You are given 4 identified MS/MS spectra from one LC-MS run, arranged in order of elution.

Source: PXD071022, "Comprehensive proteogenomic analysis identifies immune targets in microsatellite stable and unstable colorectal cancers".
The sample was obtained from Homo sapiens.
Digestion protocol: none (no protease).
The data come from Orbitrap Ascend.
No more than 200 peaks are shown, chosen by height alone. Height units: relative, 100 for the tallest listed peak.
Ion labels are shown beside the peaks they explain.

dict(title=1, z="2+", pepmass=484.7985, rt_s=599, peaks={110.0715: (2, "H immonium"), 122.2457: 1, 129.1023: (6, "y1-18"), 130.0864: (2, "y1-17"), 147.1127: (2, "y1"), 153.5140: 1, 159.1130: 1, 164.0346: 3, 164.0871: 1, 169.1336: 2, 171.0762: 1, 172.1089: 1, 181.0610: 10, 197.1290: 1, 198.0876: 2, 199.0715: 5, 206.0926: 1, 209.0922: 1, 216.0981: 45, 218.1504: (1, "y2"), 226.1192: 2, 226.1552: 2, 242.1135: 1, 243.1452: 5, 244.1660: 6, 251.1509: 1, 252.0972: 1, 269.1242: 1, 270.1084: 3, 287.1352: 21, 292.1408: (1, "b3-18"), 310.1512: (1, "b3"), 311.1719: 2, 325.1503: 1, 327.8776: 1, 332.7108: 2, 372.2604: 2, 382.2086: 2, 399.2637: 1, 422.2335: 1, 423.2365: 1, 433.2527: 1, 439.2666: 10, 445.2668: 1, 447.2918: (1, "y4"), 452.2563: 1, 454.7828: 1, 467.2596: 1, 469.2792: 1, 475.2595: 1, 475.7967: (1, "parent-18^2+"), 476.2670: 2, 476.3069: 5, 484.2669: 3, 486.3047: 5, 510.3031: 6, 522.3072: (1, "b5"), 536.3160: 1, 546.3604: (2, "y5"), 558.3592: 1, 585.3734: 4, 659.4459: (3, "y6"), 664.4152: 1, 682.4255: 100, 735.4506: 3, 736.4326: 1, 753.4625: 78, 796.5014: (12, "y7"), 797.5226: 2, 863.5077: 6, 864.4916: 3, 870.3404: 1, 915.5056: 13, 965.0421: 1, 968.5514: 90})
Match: ATHLVTKAK, fairly high, 90%
PTMs: none
Observed mass: 967.582 Da
Probable second peptide in the scan: SQAPVNKPK, charge 2, m/z 484.78; its peaks: 216.0981 b2, 244.1660 y2, 287.1352 b3, 372.2604 y3, 486.3047 y4, 585.3734 y5, 682.4255 y6, 753.4625 y7

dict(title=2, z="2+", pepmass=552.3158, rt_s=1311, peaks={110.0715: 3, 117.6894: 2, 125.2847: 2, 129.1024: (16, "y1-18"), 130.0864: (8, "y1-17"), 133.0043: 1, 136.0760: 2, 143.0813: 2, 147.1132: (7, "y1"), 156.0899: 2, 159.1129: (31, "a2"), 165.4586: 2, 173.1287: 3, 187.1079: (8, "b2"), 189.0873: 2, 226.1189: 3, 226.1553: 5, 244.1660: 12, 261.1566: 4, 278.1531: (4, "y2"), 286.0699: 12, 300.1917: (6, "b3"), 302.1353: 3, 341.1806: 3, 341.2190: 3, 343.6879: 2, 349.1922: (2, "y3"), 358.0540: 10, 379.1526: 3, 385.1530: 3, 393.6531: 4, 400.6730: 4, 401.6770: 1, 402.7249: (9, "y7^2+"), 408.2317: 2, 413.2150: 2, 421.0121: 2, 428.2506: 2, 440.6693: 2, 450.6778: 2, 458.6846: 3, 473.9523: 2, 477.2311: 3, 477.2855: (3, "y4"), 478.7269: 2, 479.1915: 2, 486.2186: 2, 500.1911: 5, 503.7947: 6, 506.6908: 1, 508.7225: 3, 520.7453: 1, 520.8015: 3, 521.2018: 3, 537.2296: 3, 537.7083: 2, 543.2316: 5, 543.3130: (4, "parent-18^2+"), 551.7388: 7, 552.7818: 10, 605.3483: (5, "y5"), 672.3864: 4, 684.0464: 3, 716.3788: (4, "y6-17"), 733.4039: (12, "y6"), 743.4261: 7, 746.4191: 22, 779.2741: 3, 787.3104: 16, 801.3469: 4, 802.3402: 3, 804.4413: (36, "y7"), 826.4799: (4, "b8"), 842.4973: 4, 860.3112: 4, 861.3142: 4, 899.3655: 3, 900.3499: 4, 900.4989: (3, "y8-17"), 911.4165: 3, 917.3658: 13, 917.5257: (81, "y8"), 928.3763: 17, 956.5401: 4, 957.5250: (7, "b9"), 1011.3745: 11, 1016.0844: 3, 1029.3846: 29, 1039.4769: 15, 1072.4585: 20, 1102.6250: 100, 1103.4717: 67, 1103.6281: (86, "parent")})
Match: SVIAQQKAMK, high, 99%
PTMs: none
Observed mass: 1102.617 Da

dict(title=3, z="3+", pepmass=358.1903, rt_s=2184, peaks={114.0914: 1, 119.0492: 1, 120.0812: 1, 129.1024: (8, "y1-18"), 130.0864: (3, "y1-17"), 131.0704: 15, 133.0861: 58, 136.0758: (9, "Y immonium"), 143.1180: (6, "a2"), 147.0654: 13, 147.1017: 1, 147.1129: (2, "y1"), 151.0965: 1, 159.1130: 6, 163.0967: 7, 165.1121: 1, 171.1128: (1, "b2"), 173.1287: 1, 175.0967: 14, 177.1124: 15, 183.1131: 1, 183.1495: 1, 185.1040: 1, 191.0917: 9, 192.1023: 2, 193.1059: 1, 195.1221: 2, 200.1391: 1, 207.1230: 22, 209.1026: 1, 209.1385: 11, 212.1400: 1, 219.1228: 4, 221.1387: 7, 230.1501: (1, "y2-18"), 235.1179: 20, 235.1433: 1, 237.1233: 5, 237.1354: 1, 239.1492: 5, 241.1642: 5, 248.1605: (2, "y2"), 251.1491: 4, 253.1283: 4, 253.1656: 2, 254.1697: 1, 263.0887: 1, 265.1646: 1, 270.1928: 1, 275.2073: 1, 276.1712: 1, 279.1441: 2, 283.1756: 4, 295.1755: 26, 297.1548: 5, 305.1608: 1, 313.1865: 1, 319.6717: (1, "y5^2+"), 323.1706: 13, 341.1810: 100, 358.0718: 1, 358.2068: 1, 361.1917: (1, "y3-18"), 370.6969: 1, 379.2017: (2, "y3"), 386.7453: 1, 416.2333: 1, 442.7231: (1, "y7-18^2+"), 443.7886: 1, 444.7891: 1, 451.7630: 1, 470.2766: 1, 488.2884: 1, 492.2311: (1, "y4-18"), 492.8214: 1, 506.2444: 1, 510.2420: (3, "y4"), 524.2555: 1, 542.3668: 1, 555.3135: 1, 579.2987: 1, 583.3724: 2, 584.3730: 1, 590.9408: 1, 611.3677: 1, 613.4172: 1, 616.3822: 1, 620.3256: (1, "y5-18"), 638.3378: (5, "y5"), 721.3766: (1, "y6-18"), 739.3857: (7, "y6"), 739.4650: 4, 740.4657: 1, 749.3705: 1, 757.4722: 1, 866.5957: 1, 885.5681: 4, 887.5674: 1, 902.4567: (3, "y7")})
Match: AVYTKMMTK, fairly high, 90%
PTMs: none
Observed mass: 1071.549 Da

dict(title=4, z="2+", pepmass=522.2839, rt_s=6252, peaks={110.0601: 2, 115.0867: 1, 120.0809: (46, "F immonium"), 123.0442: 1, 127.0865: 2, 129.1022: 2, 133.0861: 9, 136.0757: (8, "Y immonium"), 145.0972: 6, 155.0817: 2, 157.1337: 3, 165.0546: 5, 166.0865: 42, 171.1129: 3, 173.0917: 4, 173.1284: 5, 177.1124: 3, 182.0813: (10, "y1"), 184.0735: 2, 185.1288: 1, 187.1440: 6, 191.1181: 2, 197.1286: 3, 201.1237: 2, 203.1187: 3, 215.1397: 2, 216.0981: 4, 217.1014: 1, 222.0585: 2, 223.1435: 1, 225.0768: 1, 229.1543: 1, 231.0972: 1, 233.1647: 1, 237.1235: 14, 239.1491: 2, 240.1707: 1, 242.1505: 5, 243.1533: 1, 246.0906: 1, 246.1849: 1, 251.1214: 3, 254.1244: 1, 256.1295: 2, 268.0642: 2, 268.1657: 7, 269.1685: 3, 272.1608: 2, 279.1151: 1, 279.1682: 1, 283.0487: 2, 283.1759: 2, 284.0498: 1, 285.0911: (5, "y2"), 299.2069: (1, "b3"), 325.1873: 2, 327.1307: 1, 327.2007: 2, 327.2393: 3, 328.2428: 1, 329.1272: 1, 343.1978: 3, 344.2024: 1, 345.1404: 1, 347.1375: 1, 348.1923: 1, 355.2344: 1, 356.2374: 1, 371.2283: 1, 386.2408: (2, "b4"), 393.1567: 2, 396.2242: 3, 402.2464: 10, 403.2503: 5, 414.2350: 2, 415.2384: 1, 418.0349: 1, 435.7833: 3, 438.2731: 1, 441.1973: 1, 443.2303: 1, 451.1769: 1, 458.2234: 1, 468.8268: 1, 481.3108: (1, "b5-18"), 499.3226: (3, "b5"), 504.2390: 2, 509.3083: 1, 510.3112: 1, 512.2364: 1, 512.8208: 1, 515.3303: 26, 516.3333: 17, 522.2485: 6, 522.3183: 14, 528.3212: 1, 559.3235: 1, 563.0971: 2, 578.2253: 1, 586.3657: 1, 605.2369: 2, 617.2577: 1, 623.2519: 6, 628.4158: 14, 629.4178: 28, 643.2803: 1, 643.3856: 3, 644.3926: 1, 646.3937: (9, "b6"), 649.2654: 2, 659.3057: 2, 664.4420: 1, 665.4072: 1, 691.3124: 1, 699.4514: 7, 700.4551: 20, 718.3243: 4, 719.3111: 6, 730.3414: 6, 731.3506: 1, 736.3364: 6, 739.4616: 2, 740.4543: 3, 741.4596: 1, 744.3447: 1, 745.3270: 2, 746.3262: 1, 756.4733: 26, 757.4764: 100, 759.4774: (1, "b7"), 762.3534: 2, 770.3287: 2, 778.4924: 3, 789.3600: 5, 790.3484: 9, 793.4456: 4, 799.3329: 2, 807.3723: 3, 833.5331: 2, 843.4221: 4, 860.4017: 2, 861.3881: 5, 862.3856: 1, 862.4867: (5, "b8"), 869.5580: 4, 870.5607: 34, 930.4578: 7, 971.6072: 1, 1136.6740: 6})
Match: KAVSLFLCY, fairly high, 90%
PTMs: none
Observed mass: 1042.553 Da
Probable second peptide in the scan: ATLGAILNRL, charge 2, m/z 521.33; its peaks: 173.0917 b2, 343.1978 b4, 402.2464 y3, 414.2350 b5, 515.3303 y4, 628.4158 y5, 699.4514 y6, 756.4733 y7, 869.5580 y8